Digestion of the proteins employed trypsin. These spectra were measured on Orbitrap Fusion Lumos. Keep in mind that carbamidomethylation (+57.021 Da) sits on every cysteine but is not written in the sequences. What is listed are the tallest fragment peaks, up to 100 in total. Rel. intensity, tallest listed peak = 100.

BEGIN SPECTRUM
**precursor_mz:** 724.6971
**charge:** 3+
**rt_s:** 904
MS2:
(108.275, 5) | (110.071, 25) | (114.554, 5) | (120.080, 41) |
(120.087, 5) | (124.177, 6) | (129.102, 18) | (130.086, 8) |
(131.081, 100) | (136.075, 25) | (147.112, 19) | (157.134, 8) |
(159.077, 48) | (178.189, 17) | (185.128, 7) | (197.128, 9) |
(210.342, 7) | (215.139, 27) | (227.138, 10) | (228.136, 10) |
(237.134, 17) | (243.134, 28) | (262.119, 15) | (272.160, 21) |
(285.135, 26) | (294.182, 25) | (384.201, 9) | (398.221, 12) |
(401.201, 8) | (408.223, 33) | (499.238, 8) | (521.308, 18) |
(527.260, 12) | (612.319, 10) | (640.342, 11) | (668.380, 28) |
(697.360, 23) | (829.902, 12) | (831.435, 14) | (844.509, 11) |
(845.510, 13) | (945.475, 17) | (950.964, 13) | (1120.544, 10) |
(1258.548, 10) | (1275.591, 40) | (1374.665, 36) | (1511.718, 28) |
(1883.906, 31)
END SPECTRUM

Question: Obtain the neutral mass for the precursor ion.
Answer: The neutral mass is 2171.069 Da, from (m/z − 1.00728) × 3.

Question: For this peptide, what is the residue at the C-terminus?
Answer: Residue: lysine (K).

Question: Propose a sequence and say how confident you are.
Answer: SALEIFHVDQSNYFLNFK
ID confidence: 99%

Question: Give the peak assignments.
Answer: 147.112: y(1), 294.182: y(2), 408.223: y(3), 521.308: y(4), 668.380: y(5), 831.435: y(6), 945.475: y(7), 1275.591: y(10), 1374.665: y(11), 1511.718: y(12), 829.902: y(13)(2+), 950.964: y(15)(2+), 159.077: b(2), 272.160: b(3), 401.201: b(4), 129.102: y(1)-H2O, 130.086: y(1)-NH3, 1883.906: y(15)-NH3, 131.081: a(2), 157.134: AL-CO internal, 185.128: AL internal, 215.139: LE-CO internal, 228.136: LN internal, 237.134: HV internal, 243.134: LE internal, 262.119: NF internal, 285.135: FH internal, 384.201: FHV internal, 527.260: EIFH internal, 110.071: Imm-H, 120.080: Imm-F, 136.075: Imm-Y

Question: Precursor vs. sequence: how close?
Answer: The calculated m/z is 724.6969, so the error is +0.3 ppm.

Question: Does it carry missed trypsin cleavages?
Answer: No.

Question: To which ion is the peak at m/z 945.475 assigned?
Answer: The peak at m/z 945.475 is assigned to y(7), which represents the last 7 residues (NYFLNFK), charge 1+.

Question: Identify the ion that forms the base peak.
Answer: mz=131.081; ion=a(2); description=the first 2 residues (SA), charge 1+, minus CO